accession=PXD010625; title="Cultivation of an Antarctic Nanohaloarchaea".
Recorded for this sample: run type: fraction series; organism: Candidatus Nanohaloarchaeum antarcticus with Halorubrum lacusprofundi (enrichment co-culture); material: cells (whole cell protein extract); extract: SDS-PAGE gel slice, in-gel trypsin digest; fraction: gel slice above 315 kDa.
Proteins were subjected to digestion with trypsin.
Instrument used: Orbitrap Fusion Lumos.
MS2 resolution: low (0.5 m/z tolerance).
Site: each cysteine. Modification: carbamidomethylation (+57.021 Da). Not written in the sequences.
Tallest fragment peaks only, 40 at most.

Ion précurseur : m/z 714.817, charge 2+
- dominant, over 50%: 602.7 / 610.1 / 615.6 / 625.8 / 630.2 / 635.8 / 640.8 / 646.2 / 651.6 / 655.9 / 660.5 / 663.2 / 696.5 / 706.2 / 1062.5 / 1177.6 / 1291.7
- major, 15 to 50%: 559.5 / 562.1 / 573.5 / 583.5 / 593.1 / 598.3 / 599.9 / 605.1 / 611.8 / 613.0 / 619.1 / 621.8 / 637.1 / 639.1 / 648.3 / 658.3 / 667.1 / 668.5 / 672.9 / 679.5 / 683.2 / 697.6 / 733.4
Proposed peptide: HNDGSANPCITSR
How sure: 0.90
Formula: C55H89N21O22S | Theoretical neutral mass: 1427.6212 Da | Precursor neutral mass: 1427.619 Da | Order taken from the database: G4-N7, P8-R13
Peaks accounted for: 1291.7 = y12+ | 1177.6 = y11+ | 706.2 = precursor-H2O++ | 1062.5 = y10+ | 733.4 = y6+